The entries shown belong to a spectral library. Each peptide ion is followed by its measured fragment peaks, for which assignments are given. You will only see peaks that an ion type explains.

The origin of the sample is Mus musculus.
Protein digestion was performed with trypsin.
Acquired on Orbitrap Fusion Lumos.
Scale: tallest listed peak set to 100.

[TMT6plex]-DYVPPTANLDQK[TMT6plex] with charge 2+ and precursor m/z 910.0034
171.113/1 [internal-PT-CO]; 199.107/2 [internal-PT]; 230.170/42 [whole tag]; 278.150/1 [internal-PPT-H2O]; 296.160/3 [internal-PPT]; 345.197/70 [b1];
367.197/3 [internal-PPTA]; 376.275/18 [y1]; 384.188/3 [internal-PTAN]; 480.265/42 [a2]; 481.240/7 [internal-PPTAN]; 486.324/3 [y2-H2O];
487.307/7 [y2-NH3]; 504.334/47 [y2]; 508.260/100 [b2]; 579.334/31 [a3]; 589.318/2 [b3-H2O]; 594.325/5 [internal-PPTANL];
606.843/12 [y9(2+)]; 607.330/49 [b3]; 612.299/2 [internal-PTANLD]; 619.361/13 [y3]; 704.382/4 [b4]; 732.445/7 [y4];
846.488/7 [y5]; 917.524/5 [y6]; 1018.571/5 [y7]; 1087.563/1 [b8]; 1115.623/10 [y8]; 1194.665/2 [y9-H2O];
1195.661/8 [y9-NH3]; 1212.677/32 [y9]
Est. probability: 99%

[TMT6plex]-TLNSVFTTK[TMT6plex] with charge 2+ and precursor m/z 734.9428
230.170/100 [whole tag]; 303.223/15 [a1]; 331.218/39 [b1]; 376.276/34 [y1]; 416.306/9 [a2]; 426.292/4 [b2-H2O];
444.302/22 [b2]; 477.323/33 [y2]; 530.350/8 [a3]; 558.345/34 [b3]; 578.371/31 [y3]; 617.382/10 [a4];
627.366/5 [b4-H2O]; 645.377/46 [b4]; 716.451/20 [a5]; 744.445/41 [b5]; 824.508/14 [y5]; 863.520/4 [a6];
891.513/25 [b6]; 911.540/13 [y6]; 964.567/4 [a7]; 974.549/6 [b7-H2O]; 992.563/13 [b7]; 1025.583/23 [y7];
1138.666/14 [y8]
Est. probability: 99%

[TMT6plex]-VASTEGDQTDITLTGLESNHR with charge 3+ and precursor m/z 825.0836
101.071/8 [Q immonium]; 102.055/7 [E immonium]; 110.071/6 [H immonium]; 173.055/12 [internal-GD]; 175.119/40 [y1]; 187.144/22 [internal-IT-CO];
215.138/14 [internal-IT]; 217.082/8 [internal-TD]; 230.170/36 [whole tag]; 244.092/7 [internal-DQ]; 295.151/10 [y2-NH3]; 301.114/10 [internal-GDQ];
301.243/17 [a1]; 312.155/11 [internal-TDI-H2O]; 312.177/16 [y2]; 329.238/34 [b1]; 330.165/13 [internal-TDI]; 400.275/33 [b2];
409.194/7 [y3-NH3]; 426.220/7 [y3]; 487.307/33 [b3]; 560.360/7 [a4]; 570.345/23 [b4-H2O]; 588.355/57 [b4];
642.295/17 [y5]; 689.402/15 [a5]; 717.397/64 [b5]; 755.379/20 [y6]; 774.419/42 [b6]; 795.376/6 [y7-NH3];
812.400/88 [y7]; 871.437/8 [b7-H2O]; 889.447/96 [b7]; 895.438/8 [y8-H2O]; 913.448/100 [y8]; 1017.504/25 [b8];
1026.532/33 [y9]; 1100.540/13 [b9-H2O]; 1109.565/6 [y10-H2O]; 1118.550/21 [b9]; 1127.580/70 [y10]; 1215.568/6 [b10-H2O];
1233.579/60 [b10]; 1240.662/15 [y11]; 1346.664/8 [b11]; 1355.691/12 [y12]
Est. probability: 99%